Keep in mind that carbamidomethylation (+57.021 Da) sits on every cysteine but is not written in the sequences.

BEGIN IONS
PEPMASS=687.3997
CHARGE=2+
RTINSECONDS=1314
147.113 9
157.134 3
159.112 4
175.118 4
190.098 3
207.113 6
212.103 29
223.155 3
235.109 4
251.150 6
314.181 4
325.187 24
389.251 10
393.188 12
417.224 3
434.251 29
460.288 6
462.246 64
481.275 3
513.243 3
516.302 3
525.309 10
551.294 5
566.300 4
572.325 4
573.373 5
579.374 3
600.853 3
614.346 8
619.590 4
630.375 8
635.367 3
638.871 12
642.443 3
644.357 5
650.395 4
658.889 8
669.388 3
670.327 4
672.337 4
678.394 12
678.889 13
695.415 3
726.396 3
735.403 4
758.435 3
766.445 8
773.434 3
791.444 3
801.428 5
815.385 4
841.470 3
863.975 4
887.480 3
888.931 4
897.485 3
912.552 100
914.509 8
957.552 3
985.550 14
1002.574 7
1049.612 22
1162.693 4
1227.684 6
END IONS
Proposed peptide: PNIHPELLAK(+114.04)K 0.99
Backbone bonds with an ion: 8 of 10
Protein: Core histone macro-H2A.1 (MACROH2A1, O75367)
Residues: 107-117
Organism: Homo sapiens
Measured neutral mass: 1372.785 Da
Termini: one end was not made by the enzyme
Annotated peaks:
147.113,y1
212.103,b2
223.155,internal-IH-CO
251.150,internal-IH
314.181,internal-AK(+114.04)
325.187,b3
389.251,y2
434.251,a4
460.288,y3
462.246,b4
516.302,y8-H2O^2
525.309,y8^2
573.373,y4
614.346,b10^2
638.871,y10^2
670.327,b6-H2O
678.394,precursor-H2O^2
678.889,precursor-NH3^2
766.445,internal-PELLAK(+114.04)
773.434,a7
801.428,b7
897.485,b8-NH3
912.552,y7
914.509,b8
957.552,a9
985.550,b9
1049.612,y8
1162.693,y9
1227.684,b10

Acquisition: Sample from Homo sapiens. Cell lysis in urea, trypsin or Lys-C digestion (S-Trap), optional Ke-GG antibody enrichment of ubiquitin remnant peptides or high-pH StageTip fractionation; nanoLC C18 120 min gradient on Orbitrap Fusion Lumos, DDA with 500K MS1 for NeuCode quantification. Experimental condition: treatment: vehicle (DMSO). The sample was digested using trypsin. MS2 spectra: HCD, acquired on Orbitrap Fusion Lumos.